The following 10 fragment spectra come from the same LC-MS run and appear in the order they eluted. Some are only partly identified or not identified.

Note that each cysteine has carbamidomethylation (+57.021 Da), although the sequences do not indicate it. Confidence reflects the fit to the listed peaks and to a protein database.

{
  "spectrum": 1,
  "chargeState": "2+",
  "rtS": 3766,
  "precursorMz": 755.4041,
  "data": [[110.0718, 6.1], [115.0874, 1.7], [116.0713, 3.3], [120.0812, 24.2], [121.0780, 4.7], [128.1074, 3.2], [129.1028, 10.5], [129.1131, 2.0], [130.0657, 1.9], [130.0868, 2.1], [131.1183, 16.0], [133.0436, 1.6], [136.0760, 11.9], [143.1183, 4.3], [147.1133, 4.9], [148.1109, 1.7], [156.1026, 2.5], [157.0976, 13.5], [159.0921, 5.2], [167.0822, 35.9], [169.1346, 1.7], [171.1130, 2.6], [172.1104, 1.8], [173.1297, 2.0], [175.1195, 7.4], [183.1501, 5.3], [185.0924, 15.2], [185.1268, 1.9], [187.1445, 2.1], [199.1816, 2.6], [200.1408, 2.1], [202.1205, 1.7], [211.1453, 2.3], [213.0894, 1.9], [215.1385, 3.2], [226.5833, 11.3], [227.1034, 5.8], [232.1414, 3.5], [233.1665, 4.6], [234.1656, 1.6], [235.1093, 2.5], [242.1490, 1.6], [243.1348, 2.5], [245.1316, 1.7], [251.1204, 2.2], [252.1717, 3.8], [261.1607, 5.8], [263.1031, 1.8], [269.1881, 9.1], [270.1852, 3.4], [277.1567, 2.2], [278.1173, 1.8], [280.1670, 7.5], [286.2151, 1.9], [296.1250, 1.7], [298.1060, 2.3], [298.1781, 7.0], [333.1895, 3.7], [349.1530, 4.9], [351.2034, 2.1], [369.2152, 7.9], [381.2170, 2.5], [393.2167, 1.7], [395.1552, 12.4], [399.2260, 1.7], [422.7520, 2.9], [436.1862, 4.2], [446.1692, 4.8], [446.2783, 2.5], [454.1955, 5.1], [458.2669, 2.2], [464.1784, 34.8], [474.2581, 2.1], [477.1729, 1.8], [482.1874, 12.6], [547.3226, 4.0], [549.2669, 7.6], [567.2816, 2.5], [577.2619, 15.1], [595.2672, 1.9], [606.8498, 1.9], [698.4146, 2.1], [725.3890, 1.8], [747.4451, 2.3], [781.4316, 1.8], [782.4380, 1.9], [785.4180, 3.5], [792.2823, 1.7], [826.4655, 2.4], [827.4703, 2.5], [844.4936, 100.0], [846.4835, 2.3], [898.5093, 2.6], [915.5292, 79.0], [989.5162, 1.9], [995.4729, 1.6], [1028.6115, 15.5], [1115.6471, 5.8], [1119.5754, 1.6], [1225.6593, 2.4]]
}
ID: EGE[Dehydrated]PSIAPSLTLTGR
Confidence in the match: 45%
Next best: E[Dehydrated]GEPSIAPSLTLTGR, probability 45%
Observed mass: 1508.794 Da
Ions assigned, taking the likeliest candidate:
| m/z | ion |
|---|---|
| 129.1131 | imm(R) |
| 157.0976 | PS-CO internal |
| 167.0822 | PS-H2O internal |
| 175.1195 | y1 |
| 185.0924 | PS internal |
| 187.1445 | LT-CO internal |
| 215.1385 | LT internal |
| 232.1414 | y2 |
| 278.1173 | E[Dehydrated]PS-H2O internal |
| 280.1670 | PSI-H2O internal |
| 296.1250 | E[Dehydrated]PS internal |
| 298.1060 | b3 |
| 298.1781 | PSI internal |
| 333.1895 | y3 |
| 369.2152 | PSIA internal |
| 395.1552 | b4 |
| 399.2260 | PSLT internal |
| 422.7520 | y8(2+) |
| 446.2783 | y4 |
| 454.1955 | a5 |
| 458.2669 | y9(2+) |
| 464.1784 | b5-H2O |
| 482.1874 | b5 |
| 547.3226 | y5 |
| 567.2816 | a6 |
| 577.2619 | b6-H2O |
| 595.2672 | b6 |
| 606.8498 | y12(2+) |
| 747.4451 | y7 |
| 826.4655 | y8-H2O |
| 827.4703 | y8-NH3 |
| 844.4936 | y8 |
| 898.5093 | y9-NH3 |
| 915.5292 | y9 |
| 1028.6115 | y10 |
| 1115.6471 | y11 |

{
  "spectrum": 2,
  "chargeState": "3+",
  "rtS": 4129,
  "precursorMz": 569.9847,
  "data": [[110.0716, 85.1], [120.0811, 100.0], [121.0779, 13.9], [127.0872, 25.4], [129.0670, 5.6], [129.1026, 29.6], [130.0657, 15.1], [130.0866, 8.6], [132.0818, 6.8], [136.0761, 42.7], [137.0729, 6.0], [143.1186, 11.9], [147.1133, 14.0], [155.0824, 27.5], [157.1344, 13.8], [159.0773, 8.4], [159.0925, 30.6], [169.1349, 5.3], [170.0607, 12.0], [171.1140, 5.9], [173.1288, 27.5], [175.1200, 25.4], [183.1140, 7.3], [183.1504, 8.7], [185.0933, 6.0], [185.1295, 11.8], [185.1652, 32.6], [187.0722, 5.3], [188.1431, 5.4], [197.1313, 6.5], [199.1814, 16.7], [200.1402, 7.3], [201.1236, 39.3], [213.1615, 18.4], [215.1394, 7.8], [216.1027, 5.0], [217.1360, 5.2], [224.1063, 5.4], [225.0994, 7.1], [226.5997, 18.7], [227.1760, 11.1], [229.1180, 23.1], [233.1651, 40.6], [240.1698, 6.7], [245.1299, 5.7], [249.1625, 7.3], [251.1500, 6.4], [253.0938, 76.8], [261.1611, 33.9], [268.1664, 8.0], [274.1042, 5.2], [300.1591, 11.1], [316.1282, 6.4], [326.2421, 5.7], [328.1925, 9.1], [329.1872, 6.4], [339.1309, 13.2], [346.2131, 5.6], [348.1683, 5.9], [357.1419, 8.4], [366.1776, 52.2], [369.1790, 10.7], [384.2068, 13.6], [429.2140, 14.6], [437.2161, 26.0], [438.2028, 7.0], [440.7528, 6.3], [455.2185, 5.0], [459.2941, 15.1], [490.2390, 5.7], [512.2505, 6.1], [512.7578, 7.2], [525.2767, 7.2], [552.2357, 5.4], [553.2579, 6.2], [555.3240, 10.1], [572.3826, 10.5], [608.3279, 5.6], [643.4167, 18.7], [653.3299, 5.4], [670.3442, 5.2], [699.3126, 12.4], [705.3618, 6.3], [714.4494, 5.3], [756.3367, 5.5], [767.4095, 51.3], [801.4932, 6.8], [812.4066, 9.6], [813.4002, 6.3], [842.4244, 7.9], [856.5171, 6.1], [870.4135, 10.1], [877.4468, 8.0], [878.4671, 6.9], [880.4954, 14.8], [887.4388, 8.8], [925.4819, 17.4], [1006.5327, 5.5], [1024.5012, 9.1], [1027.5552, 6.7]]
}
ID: WELIYTTSAAILQAK
Confidence in the match: 99%
Formula: C80H126N18O23
Calculated monoisotopic mass: 1706.9243 Da
Observed mass: 1706.932 Da
Ions assigned:
| m/z | ion |
|---|---|
| 129.1026 | y1-H2O |
| 130.0866 | y1-NH3 |
| 136.0761 | imm(Y) |
| 147.1133 | y1 |
| 159.0925 | imm(W) |
| 200.1402 | y2-H2O |
| 201.1236 | y2-NH3 |
| 316.1282 | b2 |
| 329.1872 | y3-NH3 |
| 346.2131 | y3 |
| 429.2140 | b3 |
| 459.2941 | y4 |
| 572.3826 | y5 |
| 643.4167 | y6 |
| 705.3618 | b5 |
| 714.4494 | y7 |
| 801.4932 | y8 |

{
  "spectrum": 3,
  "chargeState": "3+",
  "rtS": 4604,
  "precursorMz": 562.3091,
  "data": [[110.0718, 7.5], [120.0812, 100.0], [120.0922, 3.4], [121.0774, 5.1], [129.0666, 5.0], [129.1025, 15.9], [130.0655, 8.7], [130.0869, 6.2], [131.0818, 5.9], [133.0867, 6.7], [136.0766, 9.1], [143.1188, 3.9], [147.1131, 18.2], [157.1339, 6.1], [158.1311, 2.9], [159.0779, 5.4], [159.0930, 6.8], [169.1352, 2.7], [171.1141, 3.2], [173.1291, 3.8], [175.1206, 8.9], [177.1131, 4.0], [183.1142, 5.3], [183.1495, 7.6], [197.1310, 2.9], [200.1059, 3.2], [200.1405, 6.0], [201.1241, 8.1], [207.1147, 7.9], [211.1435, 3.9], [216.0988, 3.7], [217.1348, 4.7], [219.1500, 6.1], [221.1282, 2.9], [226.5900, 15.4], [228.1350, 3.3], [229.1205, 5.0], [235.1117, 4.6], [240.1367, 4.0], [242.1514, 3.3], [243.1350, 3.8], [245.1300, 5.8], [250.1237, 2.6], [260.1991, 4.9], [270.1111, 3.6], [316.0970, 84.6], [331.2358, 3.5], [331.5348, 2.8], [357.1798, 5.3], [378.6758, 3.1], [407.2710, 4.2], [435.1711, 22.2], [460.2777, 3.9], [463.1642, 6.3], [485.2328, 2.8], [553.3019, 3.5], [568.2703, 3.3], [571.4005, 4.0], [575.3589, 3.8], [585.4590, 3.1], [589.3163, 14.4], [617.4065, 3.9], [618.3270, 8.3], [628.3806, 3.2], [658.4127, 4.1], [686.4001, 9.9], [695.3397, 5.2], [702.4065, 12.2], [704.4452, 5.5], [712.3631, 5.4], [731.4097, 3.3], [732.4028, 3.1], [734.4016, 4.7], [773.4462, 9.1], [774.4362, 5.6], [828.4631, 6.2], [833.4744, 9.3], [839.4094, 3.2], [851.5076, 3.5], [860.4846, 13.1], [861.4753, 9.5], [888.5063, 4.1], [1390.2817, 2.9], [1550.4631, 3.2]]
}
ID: LN[Deamidated]QVQAGLSALEEALK
Confidence in the match: 85%
Next best: LNQ[Deamidated]VQAGLSALEEALK, probability 15%
Formula: C73H125N19O26
Calculated monoisotopic mass: 1683.9043 Da
Observed mass: 1683.905 Da
Ions assigned, taking the likeliest candidate:
| m/z | ion |
|---|---|
| 129.1025 | y1-H2O |
| 130.0869 | y1-NH3 |
| 147.1131 | y1 |
| 201.1241 | a2 |
| 229.1205 | b2 |
| 260.1991 | y2 |
| 331.2358 | y3 |
| 357.1798 | b3 |
| 460.2777 | y4 |
| 589.3163 | y5 |
| 695.3397 | b7-NH3 |
| 702.4065 | y6 |
| 712.3631 | b7 |
| 773.4462 | y7 |
| 860.4846 | y8 |

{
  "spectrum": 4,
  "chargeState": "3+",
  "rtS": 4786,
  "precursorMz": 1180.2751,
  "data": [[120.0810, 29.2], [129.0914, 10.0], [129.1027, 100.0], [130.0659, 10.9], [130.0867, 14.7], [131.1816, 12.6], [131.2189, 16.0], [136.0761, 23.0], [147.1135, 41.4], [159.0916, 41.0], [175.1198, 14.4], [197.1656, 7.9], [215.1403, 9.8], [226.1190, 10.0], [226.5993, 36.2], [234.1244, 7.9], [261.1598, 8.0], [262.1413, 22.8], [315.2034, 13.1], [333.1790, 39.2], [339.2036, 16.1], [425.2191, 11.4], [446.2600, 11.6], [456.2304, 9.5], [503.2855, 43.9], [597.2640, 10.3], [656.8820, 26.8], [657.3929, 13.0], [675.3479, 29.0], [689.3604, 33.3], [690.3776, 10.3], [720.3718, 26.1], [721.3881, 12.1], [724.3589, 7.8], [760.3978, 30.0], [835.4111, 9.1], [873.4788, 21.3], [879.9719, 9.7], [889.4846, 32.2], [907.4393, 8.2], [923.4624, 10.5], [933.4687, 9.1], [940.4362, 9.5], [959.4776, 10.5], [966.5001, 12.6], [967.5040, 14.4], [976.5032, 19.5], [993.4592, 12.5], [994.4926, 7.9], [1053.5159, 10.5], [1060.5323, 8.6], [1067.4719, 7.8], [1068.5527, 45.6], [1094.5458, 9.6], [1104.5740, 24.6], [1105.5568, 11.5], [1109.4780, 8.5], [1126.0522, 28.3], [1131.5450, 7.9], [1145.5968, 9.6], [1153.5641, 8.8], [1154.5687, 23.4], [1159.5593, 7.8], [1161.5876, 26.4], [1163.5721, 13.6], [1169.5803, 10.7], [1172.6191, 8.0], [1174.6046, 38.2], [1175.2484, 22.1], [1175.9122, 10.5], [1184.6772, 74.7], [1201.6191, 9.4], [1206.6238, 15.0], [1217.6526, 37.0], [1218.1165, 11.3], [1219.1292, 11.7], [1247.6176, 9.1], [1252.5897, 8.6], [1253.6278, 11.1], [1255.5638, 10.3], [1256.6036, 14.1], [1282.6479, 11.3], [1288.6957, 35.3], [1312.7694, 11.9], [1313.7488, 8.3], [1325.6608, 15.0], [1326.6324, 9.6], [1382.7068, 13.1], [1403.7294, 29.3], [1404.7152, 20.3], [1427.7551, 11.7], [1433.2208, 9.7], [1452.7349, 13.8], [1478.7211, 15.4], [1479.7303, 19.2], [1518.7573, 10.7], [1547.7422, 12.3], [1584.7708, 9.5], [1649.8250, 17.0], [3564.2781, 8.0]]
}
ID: KINFGDTLSQIAN[Deamidated]GFSSGSWDKPTLLAWGIADK
Confidence in the match: 99%
Formula: C161H244N40O50
Calculated monoisotopic mass: 3537.7780 Da
Observed mass: 3537.803 Da
Ions assigned:
| m/z | ion |
|---|---|
| 120.0810 | imm(F) |
| 129.1027 | y1-H2O |
| 130.0867 | y1-NH3 |
| 147.1135 | y1 |
| 159.0916 | imm(W) |
| 215.1403 | TL internal |
| 262.1413 | y2 |
| 333.1790 | y3 |
| 339.2036 | b3-NH3 |
| 446.2600 | y4 |
| 503.2855 | y5 |
| 656.8820 | y12(2+) |
| 675.3479 | b6 |
| 689.3604 | y6 |
| 760.3978 | y7 |
| 873.4788 | y8 |
| 889.4846 | b8 |
| 959.4776 | b9-NH3 |
| 966.5001 | y18(2+) |
| 976.5032 | b9 |
| 1068.5527 | y20(2+) |
| 1104.5740 | b10 |
| 1126.0522 | y21(2+) |
| 1161.5876 | y22(2+) |
| 1174.6046 | precursor-NH3(3+) |
| 1184.6772 | y11 |
| 1217.6526 | b11 |
| 1218.1165 | y23(2+) |
| 1288.6957 | b12 |
| 1312.7694 | y12 |
| 1325.6608 | y25(2+) |
| 1403.7294 | b13 |
| 1518.7573 | b28(2+) |

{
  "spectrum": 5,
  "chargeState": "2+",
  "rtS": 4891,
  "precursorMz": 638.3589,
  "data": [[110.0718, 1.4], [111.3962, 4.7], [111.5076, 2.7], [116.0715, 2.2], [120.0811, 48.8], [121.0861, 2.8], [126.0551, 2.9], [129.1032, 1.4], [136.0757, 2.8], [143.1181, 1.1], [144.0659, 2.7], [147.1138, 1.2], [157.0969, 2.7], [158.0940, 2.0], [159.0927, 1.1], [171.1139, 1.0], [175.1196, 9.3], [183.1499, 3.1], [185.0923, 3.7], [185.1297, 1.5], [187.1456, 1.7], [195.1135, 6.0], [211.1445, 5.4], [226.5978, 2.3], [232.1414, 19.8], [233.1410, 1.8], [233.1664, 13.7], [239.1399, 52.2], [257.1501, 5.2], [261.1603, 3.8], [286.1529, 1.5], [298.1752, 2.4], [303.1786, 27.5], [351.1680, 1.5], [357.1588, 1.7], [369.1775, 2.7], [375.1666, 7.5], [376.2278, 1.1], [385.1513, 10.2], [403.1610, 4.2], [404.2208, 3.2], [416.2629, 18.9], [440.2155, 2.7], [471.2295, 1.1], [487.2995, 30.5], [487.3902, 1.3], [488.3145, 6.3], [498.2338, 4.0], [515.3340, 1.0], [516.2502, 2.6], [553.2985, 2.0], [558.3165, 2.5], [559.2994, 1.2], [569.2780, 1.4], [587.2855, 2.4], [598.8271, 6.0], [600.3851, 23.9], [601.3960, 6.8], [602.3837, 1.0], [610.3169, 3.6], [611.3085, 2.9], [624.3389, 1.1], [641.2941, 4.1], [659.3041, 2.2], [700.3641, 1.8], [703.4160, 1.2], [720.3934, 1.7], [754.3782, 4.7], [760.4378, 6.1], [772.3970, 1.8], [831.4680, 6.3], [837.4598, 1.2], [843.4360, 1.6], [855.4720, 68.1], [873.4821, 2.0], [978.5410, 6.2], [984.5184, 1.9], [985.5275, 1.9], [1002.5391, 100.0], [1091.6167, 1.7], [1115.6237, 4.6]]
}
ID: SPIFAGSTGGLLR
Confidence in the match: 70%
Observed mass: 1274.703 Da
Ions assigned:
| m/z | ion |
|---|---|
| 120.0811 | imm(F) |
| 121.0861 | imm(F)+i |
| 157.0969 | a2 |
| 158.0940 | y1-NH3 |
| 175.1196 | y1 |
| 185.0923 | b2 |
| 298.1752 | b3 |
| 515.3340 | y5 |
| 703.4160 | y7 |
| 760.4378 | y8 |
| 831.4680 | y9 |
| 978.5410 | y10 |
| 1091.6167 | y11 |

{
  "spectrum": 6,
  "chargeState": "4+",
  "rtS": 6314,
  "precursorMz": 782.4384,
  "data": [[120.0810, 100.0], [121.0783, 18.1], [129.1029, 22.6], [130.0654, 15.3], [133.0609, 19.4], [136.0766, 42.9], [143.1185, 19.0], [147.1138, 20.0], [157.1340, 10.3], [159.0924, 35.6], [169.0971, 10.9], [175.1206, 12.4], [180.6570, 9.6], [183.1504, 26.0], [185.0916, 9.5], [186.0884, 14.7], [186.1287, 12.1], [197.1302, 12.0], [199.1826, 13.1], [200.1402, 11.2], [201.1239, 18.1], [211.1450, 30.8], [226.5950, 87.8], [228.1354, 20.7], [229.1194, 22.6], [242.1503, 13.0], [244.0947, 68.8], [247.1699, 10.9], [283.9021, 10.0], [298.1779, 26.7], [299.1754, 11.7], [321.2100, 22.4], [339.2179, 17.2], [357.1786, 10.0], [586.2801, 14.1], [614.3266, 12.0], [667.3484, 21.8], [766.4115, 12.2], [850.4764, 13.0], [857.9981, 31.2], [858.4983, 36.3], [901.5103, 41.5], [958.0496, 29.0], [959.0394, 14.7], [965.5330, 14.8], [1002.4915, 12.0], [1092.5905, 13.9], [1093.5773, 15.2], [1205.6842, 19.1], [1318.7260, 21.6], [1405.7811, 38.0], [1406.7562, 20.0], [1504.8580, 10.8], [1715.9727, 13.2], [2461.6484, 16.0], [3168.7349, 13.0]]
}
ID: DQIQTVVEANLISPLVSLLQNAEFDIKK with an M+1 precursor
Confidence in the match: 85%
Next best: DQIQTVVEAN[Deamidated]LISPLVSLLQNAEFDIKK, probability 5%
Formula: C140H233N35O45
Calculated monoisotopic mass: 3124.7020 Da
Protein: Importin subunit alpha-1 (IMPA1, Q96321)
Observed mass: 3125.724 Da (M+1 peak)
Ions assigned, taking the likeliest candidate:
| m/z | ion |
|---|---|
| 120.0810 | imm(F) |
| 129.1029 | y1-H2O |
| 147.1138 | y1 |
| 244.0947 | b2 |
| 298.1779 | ISP internal |
| 299.1754 | ANL internal |
| 357.1786 | b3 |
| 586.2801 | b5 |
| 667.3484 | b6-H2O |
| 766.4115 | b7-H2O |
| 850.4764 | y7 |
| 857.9981 | y15(2+) |
| 858.4983 | y15(2+)+i |
| 901.5103 | y16(2+) |
| 958.0496 | y17(2+) |
| 1092.5905 | y9 |
| 1318.7260 | y11 |
| 1405.7811 | y12 |
| 1504.8580 | y13 |

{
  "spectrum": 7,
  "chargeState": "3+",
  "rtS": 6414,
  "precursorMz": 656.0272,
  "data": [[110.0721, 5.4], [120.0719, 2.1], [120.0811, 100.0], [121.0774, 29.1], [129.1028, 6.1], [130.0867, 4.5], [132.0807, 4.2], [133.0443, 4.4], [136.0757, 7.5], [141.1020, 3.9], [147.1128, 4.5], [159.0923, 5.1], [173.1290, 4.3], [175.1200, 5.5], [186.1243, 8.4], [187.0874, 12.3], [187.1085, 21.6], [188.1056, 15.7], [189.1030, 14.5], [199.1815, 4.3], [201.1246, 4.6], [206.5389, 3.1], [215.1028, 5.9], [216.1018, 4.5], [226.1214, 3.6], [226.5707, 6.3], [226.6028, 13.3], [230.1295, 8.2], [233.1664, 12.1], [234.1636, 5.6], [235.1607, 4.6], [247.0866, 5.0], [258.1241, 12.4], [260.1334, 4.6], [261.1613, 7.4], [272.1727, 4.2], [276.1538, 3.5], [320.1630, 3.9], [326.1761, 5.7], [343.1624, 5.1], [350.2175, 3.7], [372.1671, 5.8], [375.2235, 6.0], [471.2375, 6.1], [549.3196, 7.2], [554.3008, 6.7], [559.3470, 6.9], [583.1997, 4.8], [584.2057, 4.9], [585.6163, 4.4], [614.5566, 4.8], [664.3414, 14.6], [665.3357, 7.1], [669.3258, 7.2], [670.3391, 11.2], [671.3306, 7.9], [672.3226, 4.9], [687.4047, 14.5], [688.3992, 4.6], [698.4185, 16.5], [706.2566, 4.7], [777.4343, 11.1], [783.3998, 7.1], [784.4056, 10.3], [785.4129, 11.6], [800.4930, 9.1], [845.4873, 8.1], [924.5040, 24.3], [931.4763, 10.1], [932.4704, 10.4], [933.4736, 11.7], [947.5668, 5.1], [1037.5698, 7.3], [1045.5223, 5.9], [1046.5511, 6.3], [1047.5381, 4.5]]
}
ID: AWNVYGVLN[Deamidated]FLQALVEK with an M+1 precursor
Confidence in the match: 45%
Next best: AWNVYGVLNFLQALVEK with an M+2 precursor, probability 45%
Observed mass: 1965.060 Da (M+1 peak)
Ions assigned, taking the likeliest candidate:
| m/z | ion |
|---|---|
| 120.0811 | imm(F) |
| 129.1028 | y1-H2O |
| 130.0867 | y1-NH3 |
| 136.0757 | imm(Y) |
| 147.1128 | y1 |
| 159.0923 | imm(W) |
| 230.1295 | a2 |
| 258.1241 | b2 |
| 276.1538 | y2 |
| 320.1630 | VYG internal |
| 372.1671 | b3 |
| 375.2235 | y3 |
| 471.2375 | b4 |
| 559.3470 | y5 |
| 687.4047 | y6 |
| 800.4930 | y7 |
| 947.5668 | y8 |

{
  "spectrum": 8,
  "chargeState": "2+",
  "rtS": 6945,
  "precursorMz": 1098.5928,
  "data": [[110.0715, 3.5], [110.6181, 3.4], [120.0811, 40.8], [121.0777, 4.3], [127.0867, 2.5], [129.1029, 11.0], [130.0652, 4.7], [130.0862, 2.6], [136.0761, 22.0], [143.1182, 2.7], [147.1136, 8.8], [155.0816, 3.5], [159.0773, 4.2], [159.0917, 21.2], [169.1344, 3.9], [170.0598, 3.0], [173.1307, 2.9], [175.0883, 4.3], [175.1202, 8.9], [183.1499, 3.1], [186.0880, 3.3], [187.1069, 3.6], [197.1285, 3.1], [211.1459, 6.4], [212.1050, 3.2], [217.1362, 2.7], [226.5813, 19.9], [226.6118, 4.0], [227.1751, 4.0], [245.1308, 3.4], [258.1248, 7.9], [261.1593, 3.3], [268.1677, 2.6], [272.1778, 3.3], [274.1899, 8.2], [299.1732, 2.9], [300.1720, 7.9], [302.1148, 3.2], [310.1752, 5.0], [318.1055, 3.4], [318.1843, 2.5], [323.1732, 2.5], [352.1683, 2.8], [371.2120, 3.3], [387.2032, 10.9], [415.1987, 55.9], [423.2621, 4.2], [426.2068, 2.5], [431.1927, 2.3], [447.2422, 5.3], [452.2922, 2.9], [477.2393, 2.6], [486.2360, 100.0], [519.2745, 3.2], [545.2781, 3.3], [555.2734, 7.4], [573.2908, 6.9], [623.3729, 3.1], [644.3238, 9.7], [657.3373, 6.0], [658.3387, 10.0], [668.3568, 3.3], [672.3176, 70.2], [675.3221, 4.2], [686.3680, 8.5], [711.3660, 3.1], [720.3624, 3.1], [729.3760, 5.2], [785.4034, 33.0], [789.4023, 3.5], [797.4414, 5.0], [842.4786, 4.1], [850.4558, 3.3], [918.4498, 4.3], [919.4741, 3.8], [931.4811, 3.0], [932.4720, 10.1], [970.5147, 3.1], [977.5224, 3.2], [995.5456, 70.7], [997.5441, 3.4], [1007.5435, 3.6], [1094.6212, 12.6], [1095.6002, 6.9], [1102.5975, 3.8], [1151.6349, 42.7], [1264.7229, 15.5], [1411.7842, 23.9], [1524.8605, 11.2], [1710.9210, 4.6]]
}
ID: FN[Ammonia-loss]GLAWLFLGVPTSSSLLYK
Confidence in the match: 70%
Observed mass: 2195.171 Da
Ions assigned:
| m/z | ion |
|---|---|
| 120.0811 | imm(F) |
| 129.1029 | y1-H2O |
| 130.0862 | y1-NH3 |
| 136.0761 | imm(Y) |
| 147.1136 | y1 |
| 159.0917 | imm(W) |
| 169.1344 | VP-CO internal |
| 197.1285 | VP internal |
| 227.1751 | LL internal |
| 258.1248 | AW internal |
| 261.1593 | LF internal |
| 272.1778 | WL-CO internal |
| 300.1720 | WL internal |
| 302.1148 | b3 |
| 310.1752 | y2 |
| 318.1843 | FLG internal |
| 371.2120 | LAW internal |
| 387.2032 | a4 |
| 415.1987 | b4 |
| 423.2621 | y3 |
| 447.2422 | WLF internal |
| 486.2360 | b5 |
| 573.2908 | PTSSSL internal |
| 623.3729 | y5 |
| 644.3238 | a6 |
| 672.3176 | b6 |
| 785.4034 | b7 |
| 797.4414 | y7 |
| 932.4720 | b8 |
| 977.5224 | y9-H2O |
| 995.5456 | y9 |
| 1094.6212 | y10 |
| 1151.6349 | y11 |
| 1264.7229 | y12 |
| 1411.7842 | y13 |
| 1524.8605 | y14 |

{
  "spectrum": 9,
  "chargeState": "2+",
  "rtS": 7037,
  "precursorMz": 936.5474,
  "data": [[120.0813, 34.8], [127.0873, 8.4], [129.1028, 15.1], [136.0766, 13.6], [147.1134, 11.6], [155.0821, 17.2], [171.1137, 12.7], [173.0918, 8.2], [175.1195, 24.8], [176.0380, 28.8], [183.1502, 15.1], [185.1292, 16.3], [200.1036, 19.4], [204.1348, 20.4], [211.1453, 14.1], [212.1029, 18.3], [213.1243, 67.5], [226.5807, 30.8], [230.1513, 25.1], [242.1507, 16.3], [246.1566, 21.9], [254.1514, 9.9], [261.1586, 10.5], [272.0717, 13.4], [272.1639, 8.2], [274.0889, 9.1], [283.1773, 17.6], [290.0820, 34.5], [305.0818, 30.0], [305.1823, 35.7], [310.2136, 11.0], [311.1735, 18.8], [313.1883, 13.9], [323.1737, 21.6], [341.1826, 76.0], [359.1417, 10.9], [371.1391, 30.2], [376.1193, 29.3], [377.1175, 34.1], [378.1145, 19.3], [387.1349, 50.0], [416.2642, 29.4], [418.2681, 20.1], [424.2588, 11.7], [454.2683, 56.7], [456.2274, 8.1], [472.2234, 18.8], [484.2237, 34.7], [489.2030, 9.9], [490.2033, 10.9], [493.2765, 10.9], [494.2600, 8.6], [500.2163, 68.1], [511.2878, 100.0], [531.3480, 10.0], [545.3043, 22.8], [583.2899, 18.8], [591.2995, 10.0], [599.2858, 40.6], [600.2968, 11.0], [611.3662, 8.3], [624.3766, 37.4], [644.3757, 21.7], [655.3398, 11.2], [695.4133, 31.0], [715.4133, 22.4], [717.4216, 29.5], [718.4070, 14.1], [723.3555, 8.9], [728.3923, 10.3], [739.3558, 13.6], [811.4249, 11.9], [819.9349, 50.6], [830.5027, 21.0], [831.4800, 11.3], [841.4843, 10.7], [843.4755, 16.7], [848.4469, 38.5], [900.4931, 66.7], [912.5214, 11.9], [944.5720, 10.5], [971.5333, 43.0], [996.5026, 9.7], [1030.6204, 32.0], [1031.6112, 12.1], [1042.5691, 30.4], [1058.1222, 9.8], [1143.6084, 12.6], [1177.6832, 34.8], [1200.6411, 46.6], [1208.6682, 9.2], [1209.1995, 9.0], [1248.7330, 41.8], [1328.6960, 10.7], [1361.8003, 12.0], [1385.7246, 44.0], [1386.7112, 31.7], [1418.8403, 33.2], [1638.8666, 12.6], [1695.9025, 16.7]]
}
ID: [Formyl]-LAQLGIAFSLIGEIITGK
Confidence in the match: 90%
Formula: C87H146N20O25
Calculated monoisotopic mass: 1871.0768 Da
Observed mass: 1871.080 Da
Ions assigned:
| m/z | ion |
|---|---|
| 120.0813 | imm(F) |
| 129.1028 | y1-H2O |
| 147.1134 | y1 |
| 185.1292 | a2 |
| 204.1348 | y2 |
| 213.1243 | b2 |
| 242.1507 | GIA internal |
| 254.1514 | ITG-H2O internal |
| 272.1639 | ITG internal |
| 305.1823 | y3 |
| 313.1883 | a3 |
| 323.1737 | b3-H2O |
| 341.1826 | b3 |
| 418.2681 | y4 |
| 454.2683 | b4 |
| 493.2765 | b5-H2O |
| 494.2600 | b5-NH3 |
| 511.2878 | b5 |
| 531.3480 | y5 |
| 624.3766 | b6 |
| 695.4133 | b7 |
| 717.4216 | y7 |
| 830.5027 | y8 |
| 1030.6204 | y10 |
| 1177.6832 | y11 |
| 1248.7330 | y12 |
| 1361.8003 | y13 |
| 1418.8403 | y14 |

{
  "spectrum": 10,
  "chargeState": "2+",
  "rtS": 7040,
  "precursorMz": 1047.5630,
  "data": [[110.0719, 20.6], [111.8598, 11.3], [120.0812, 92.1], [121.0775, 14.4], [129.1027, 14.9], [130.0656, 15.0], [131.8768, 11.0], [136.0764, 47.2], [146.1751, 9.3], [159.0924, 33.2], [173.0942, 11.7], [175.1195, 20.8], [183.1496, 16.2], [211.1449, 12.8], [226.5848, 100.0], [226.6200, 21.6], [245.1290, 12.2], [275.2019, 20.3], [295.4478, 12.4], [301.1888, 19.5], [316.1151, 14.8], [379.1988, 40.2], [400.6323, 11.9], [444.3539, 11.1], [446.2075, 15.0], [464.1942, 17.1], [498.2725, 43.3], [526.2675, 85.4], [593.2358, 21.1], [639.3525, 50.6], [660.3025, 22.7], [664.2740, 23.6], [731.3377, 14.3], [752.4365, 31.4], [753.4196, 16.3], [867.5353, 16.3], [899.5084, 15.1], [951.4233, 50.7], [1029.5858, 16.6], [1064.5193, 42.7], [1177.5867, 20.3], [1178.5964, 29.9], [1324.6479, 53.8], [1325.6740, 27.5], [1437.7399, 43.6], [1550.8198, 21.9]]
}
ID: Q[Deamidated]PIGFIIFLISSLAECER
Confidence in the match: 45%
Next best: QPIGFIIFLISSLAECER with an M+1 precursor, probability 45%
Protein: NAD(P)H-quinone oxidoreductase subunit 1, chloroplastic (ndhA, Q37165)
Observed mass: 2093.111 Da
Ions assigned, taking the likeliest candidate:
| m/z | ion |
|---|---|
| 120.0812 | imm(F) |
| 175.1195 | y1 |
| 183.1496 | PI-CO internal |
| 211.1449 | PI internal |
| 379.1988 | b4-H2O |
| 464.1942 | y3 |
| 526.2675 | b5-H2O |
| 593.2358 | y4 |
| 639.3525 | b6-H2O |
| 664.2740 | y5 |
| 752.4365 | b7-H2O |
| 753.4196 | b7-NH3 |
| 899.5084 | b8-H2O |
| 951.4233 | y8 |
| 1064.5193 | y9 |
| 1177.5867 | y10 |
| 1324.6479 | y11 |
| 1437.7399 | y12 |
| 1550.8198 | y13 |

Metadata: Sample origin: Arabidopsis thaliana. The study asks how state transitions affect thylakoid protein turnover in Arabidopsis. In vivo 15N labelling was used to measure turnover rates in wild type Col-0 and in stn7-1 and tap38-1 knockout mutants, which are locked in State I and State II respectively. Only two wild-type runs, at labelling time points T0 and T1, are present here. Experimental condition: strain: Col-0; genotype: wild type; treatment: 15N metabolic labelling. Digest: trypsin. Measured on Orbitrap Exploris 240 (HCD).